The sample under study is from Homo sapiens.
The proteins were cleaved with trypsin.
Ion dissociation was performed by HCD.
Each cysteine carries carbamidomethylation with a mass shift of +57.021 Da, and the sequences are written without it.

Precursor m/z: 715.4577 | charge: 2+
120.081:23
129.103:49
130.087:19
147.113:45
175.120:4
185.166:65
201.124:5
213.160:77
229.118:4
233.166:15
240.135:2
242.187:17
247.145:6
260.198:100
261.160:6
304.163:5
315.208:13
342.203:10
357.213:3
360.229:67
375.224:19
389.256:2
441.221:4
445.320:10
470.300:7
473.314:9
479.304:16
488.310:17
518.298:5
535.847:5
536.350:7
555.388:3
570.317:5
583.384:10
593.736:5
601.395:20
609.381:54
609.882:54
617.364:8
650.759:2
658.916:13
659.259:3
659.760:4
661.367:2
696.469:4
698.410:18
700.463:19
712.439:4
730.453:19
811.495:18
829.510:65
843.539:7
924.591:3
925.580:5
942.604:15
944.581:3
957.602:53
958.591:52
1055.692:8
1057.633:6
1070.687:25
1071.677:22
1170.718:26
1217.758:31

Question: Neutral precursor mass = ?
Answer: 1428.901 Da, which is the difference m/z − 1.00728 multiplied by 2.

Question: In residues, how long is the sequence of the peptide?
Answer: 12 amino acid residues.

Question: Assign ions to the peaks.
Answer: 120.081 = imm. F | 129.103 = y1-H2O | 130.087 = y1-NH3 | 147.113 = y1 | 185.166 = a2 | 201.124 = internal EV-CO | 213.160 = b2 | 229.118 = internal EV | 233.166 = internal FL-CO | 242.187 = y2-H2O | 247.145 = internal VF | 260.198 = y2 | 261.160 = internal FL | 342.203 = internal EVL | 357.213 = y3-H2O | 360.229 = b3 | 375.224 = y3 | 389.256 = internal FLK | 445.320 = a4 | 470.300 = y4-H2O | 473.314 = b4 | 479.304 = y8²⁺ | 488.310 = y4 | 518.298 = internal FLKE | 535.847 = y9²⁺ | 583.384 = y5-H2O | 609.381 = y10²⁺ | 609.882 = y10²⁺+i | 658.916 = y11²⁺ | 700.463 = y6 | 712.439 = b6-H2O | 730.453 = b6 | 924.591 = b8-H2O | 925.580 = b8-NH3 | 942.604 = b8 | 957.602 = y8 | 1055.692 = b9 | 1070.687 = y9 | 1170.718 = b10 | 1217.758 = y10

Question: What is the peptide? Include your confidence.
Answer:
#1 LVFLKEVLLDIK | 99%

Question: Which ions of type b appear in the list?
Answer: b2, b3, b4, b6, b8, b9 and b10.

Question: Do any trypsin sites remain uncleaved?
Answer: 1 found, after K5.